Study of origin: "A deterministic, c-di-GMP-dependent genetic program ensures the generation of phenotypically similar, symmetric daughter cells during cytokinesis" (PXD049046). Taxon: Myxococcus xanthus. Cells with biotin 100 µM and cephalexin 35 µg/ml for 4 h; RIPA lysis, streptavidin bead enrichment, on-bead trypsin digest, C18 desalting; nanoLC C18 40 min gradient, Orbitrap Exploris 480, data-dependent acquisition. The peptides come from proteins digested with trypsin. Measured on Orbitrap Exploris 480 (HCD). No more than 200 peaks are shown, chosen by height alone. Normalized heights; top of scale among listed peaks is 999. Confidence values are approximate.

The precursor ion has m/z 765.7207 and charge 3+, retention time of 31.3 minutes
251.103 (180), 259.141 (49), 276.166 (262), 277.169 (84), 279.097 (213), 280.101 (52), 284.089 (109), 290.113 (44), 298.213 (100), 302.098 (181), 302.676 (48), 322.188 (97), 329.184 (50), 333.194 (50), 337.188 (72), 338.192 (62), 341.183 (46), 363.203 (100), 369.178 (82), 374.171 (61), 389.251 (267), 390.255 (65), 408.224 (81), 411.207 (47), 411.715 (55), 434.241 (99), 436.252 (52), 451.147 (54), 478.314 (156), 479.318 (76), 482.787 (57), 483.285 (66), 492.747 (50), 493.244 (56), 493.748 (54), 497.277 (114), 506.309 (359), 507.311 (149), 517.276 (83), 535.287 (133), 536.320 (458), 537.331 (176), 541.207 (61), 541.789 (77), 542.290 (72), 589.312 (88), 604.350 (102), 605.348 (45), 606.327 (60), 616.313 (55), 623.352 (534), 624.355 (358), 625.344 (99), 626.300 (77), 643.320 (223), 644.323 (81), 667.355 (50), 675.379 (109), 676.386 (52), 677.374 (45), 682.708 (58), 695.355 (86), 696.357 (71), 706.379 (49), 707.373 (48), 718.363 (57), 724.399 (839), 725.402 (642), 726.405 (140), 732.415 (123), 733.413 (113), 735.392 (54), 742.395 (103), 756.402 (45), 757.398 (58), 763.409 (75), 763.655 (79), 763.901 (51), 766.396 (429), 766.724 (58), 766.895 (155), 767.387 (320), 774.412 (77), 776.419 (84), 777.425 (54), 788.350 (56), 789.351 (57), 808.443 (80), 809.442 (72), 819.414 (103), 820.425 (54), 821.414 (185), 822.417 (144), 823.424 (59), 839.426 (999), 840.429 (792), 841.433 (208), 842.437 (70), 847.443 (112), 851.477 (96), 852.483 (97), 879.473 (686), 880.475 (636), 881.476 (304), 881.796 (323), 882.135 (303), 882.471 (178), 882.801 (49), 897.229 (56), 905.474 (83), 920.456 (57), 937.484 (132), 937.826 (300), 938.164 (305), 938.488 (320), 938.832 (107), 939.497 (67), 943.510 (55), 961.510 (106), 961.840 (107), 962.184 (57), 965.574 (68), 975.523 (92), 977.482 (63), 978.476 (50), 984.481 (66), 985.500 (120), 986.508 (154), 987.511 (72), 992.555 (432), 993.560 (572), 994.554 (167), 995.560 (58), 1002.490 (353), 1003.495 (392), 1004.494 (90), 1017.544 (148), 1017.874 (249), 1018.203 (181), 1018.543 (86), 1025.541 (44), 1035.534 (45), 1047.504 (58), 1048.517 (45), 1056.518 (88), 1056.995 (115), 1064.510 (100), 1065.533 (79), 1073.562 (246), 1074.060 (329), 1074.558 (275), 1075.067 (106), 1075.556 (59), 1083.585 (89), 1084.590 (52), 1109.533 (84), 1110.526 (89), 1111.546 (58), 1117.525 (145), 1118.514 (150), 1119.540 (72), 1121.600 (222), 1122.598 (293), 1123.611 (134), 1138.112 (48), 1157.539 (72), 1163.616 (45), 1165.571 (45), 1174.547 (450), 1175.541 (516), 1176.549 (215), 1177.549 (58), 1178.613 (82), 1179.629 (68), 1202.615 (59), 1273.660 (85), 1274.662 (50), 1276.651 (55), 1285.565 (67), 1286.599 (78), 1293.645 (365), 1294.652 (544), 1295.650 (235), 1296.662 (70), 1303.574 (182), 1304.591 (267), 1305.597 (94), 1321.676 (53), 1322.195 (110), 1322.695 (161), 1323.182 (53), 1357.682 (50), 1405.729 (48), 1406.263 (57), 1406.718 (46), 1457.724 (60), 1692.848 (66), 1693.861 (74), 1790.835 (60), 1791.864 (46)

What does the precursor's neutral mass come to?
The neutral mass is 2294.140 Da, from (m/z − 1.00728) × 3.

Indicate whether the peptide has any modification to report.
No, none to report.

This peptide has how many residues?
A total of 20 residues.

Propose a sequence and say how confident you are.
AILAHPEFIEGDYDTSFLTR
Posterior probability: 90%

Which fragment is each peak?
276.166	y2
389.251	y3
536.320	y4
623.352	y5
724.399	y6
839.426	y7
1002.490	y8
1117.525	y9
1174.547	y10
1303.574	y11
298.213	b3
506.309	b5
879.473	b8
992.555	b9
1121.600	b10
1178.613	b11
1293.645	b12
259.141	y2-NH3
606.327	y5-NH3
707.373	y6-NH3
821.414	y7-H2O
411.207	y7-H2O 2+
984.481	y8-H2O
492.747	y8-H2O 2+
1285.565	y11-H2O
1047.504	y18-NH3 2+
478.314	a5
851.477	a8
251.103	DY-CO internal
279.097	DY internal
284.089	EGD-H2O internal
302.098	EGD internal
322.188	LAH internal
374.171	PEF internal
451.147	GDYD internal
277.169	y2 M+1
280.101	DY internal M+1
390.255	y3 M+1
479.318	a5 M+1
493.244	y8-H2O 2+ M+1
493.748	y8-H2O 2+ M+2
507.311	b5 M+1
624.355	y5 M+1
725.402	y6 M+1
726.405	y6 M+2
822.417	y7-H2O M+1
823.424	y7-H2O M+2
840.429	y7 M+1
841.433	y7 M+2
842.437	y7 M+3
852.483	a8 M+1
880.475	b8 M+1
881.476	b8 M+2
1003.495	y8 M+1
1004.494	y8 M+2
1122.598	b10 M+1
1123.611	b10 M+2
1175.541	y10 M+1
1176.549	y10 M+2
1177.549	y10 M+3
1294.652	b12 M+1
1295.650	b12 M+2
1296.662	b12 M+3
Probable co-eluting peptide: VAAPPPAATPAAPAPAAEKPVEKPGHQVTSPFVGTFYR (5+), giving b7 604.350, y5 643.320, b8 675.379, y8 986.508, y11 1273.660, y15 1692.848